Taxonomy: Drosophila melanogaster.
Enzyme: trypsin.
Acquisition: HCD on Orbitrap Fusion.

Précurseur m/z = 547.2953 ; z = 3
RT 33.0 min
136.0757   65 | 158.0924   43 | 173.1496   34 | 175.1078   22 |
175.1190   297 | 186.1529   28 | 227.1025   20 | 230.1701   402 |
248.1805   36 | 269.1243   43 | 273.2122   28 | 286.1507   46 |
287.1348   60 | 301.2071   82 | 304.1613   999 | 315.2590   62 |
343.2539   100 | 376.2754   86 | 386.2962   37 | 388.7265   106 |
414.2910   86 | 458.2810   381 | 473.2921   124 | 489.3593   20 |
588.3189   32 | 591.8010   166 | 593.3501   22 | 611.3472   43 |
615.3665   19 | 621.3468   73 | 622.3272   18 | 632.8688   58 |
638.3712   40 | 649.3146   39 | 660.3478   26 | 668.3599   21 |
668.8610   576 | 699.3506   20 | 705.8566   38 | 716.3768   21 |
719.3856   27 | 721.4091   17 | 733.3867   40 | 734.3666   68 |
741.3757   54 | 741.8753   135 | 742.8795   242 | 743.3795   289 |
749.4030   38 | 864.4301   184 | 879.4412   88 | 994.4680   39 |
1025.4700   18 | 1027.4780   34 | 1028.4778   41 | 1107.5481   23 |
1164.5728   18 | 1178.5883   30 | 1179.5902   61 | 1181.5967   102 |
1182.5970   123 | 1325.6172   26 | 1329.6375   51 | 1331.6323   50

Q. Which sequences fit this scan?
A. (tmt)-LDYQDK(tmt)DER
Match probability: 0.99

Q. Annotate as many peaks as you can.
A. imm. Y = 136.0757, y(1)-NH3 = 158.0924, y(1) = 175.1190, tag ion = 230.1701, y(2)-H2O = 286.1507, y(2)-NH3 = 287.1348, y(2) = 304.1613, a(1) = 315.2590, b(1) = 343.2539, y(4)^2 = 388.7265, b(2) = 458.2810, internal DK(tmt) = 473.2921, internal DK(tmt)D = 588.3189, y(7)^2 = 591.8010, a(3) = 593.3501, b(6)^2 = 611.3472, b(3) = 621.3468, y(8)^2 = 649.3146, b(7)-NH3^2 = 660.3478, b(7)^2 = 668.8610, internal QDK(tmt)D = 716.3768, a(4) = 721.4091, b(8)^2 = 733.3867, b(4) = 749.4030, b(5) = 864.4301, y(7) = 1182.5970

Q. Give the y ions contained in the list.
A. y1, y2, y4, y7 and y8.

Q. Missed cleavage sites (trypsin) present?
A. Count: 1. Location: after K6.

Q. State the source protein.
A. Alpha-mannosidase (LManII, Q8IPB7), residues 205 to 213.

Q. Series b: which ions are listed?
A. b1, b2, b3, b4, b5, b6, b7 and b8.